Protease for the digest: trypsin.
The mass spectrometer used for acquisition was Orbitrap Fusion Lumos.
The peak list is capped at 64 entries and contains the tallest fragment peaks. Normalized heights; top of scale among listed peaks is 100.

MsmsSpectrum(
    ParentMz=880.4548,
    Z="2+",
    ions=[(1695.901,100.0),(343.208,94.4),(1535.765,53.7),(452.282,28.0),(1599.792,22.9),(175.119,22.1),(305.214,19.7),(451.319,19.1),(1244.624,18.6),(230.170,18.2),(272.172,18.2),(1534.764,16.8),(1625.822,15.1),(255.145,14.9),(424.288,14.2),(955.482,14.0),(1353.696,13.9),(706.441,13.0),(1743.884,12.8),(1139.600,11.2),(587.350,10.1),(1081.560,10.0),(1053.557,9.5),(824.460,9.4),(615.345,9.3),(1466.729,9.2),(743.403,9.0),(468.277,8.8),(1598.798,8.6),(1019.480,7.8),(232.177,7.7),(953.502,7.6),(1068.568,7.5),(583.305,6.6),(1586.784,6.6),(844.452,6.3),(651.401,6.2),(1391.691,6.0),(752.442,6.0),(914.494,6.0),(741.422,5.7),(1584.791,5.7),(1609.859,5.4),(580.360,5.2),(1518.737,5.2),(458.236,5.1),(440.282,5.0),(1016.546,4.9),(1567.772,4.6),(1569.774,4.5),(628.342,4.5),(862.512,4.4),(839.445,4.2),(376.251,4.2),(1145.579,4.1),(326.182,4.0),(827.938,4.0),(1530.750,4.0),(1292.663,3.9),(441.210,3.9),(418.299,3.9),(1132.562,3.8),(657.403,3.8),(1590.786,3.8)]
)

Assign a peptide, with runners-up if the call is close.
{"(+304.21)-FYQEM(+15.99)LAVDAPR": "99%"}

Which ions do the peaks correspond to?
y1 = 175.119, y2-NH3 = 255.145, y2 = 272.172, tag ion = 305.214, y3-NH3 = 326.182, y3 = 343.208, a1 = 424.288, y4-NH3 = 441.210, b1 = 452.282, y4 = 458.236, a2 = 587.350, b2 = 615.345, y6 = 628.342, y7 = 741.422, b3 = 743.403, y8-CH4SO = 824.460, y9-CH4SO = 953.502, b5-CH4SO = 955.482, b5 = 1019.480, b6-CH4SO = 1068.568, y10-CH4SO = 1081.560, b6 = 1132.562, b7-CH4SO = 1139.600, y11-CH4SO = 1244.624, b9-CH4SO = 1353.696, b11-H2O = 1567.772

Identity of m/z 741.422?
The identity of the m/z 741.422 peak is y7: the last 7 residues (LAVDAPR), charge 1+.

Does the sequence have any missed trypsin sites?
The peptide contains none.